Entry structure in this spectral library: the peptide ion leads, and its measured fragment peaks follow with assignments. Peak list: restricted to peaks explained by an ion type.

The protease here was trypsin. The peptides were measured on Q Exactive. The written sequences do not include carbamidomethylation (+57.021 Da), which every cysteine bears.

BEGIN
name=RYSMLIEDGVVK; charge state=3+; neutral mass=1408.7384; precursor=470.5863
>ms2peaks
mass: 102.055; i: 228; ion: imm(E)
mass: 104.053; i: 480; ion: imm(M)
mass: 129.102; i: 569; ion: y(1)-H2O
mass: 130.086; i: 221; ion: y(1)-NH3
mass: 136.076; i: 300; ion: imm(Y)
mass: 147.113; i: 547; ion: y(1)
mass: 173.129; i: 283; ion: y(3)^2+
mass: 215.139; i: 69; ion: internal IE-CO
mass: 228.171; i: 82; ion: y(2)-H2O
mass: 243.134; i: 70; ion: internal IE
mass: 246.181; i: 716; ion: y(2)
mass: 272.124; i: 255; ion: internal DGV
mass: 302.098; i: 116; ion: internal EDG
mass: 320.171; i: 79; ion: b(2)
mass: 389.193; i: 67; ion: b(3)-H2O
mass: 401.167; i: 239; ion: internal EDGV
mass: 402.271; i: 271; ion: y(4)
mass: 407.204; i: 247; ion: b(3)
mass: 510.250; i: 549; ion: a(4)
mass: 517.299; i: 246; ion: y(5)
mass: 538.244; i: 966; ion: b(4)
mass: 623.335; i: 757; ion: a(5)
mass: 628.331; i: 207; ion: y(6)-H2O
mass: 646.341; i: 588; ion: y(6)
mass: 651.329; i: 999; ion: b(5)
mass: 736.417; i: 78; ion: a(6)
mass: 759.424; i: 307; ion: y(7)
mass: 764.414; i: 72; ion: b(6)
END
Conf.: 99%

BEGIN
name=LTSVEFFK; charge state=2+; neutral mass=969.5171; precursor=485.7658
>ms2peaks
mass: 72.082; i: 50; ion: imm(V)
mass: 74.061; i: 36; ion: imm(T)
mass: 84.045; i: 18; ion: imm(E-H2O)
mass: 84.081; i: 51; ion: imm(K-NH3)
mass: 86.097; i: 999; ion: imm(L/I)
mass: 102.056; i: 14; ion: imm(E)
mass: 120.081; i: 119; ion: imm(F)
mass: 129.102; i: 90; ion: y(1)-H2O
mass: 130.086; i: 49; ion: y(1)-NH3
mass: 147.113; i: 96; ion: y(1)
mass: 159.113; i: 48; ion: internal SV-CO
mass: 161.092; i: 12; ion: internal TS-CO
mass: 187.108; i: 67; ion: internal SV
mass: 187.144; i: 262; ion: a(2)
mass: 189.087; i: 14; ion: internal TS
mass: 197.129; i: 44; ion: b(2)-H2O
mass: 215.139; i: 89; ion: b(2)
mass: 229.119; i: 16; ion: internal VE
mass: 249.124; i: 11; ion: internal EF-CO
mass: 267.149; i: 14; ion: internal FF-CO
mass: 276.171; i: 16; ion: y(2)-H2O
mass: 277.119; i: 24; ion: internal EF
mass: 284.161; i: 14; ion: b(3)-H2O
mass: 294.181; i: 128; ion: y(2)
mass: 295.144; i: 11; ion: internal FF
mass: 316.150; i: 80; ion: internal SVE
mass: 376.187; i: 14; ion: internal VEF
mass: 417.198; i: 13; ion: internal TSVE
mass: 441.250; i: 85; ion: y(3)
mass: 463.219; i: 27; ion: internal SVEF
mass: 552.282; i: 29; ion: y(4)-H2O
mass: 570.293; i: 67; ion: y(4)
mass: 669.361; i: 33; ion: y(5)
mass: 756.393; i: 148; ion: y(6)
mass: 857.440; i: 71; ion: y(7)
END
Conf.: 99%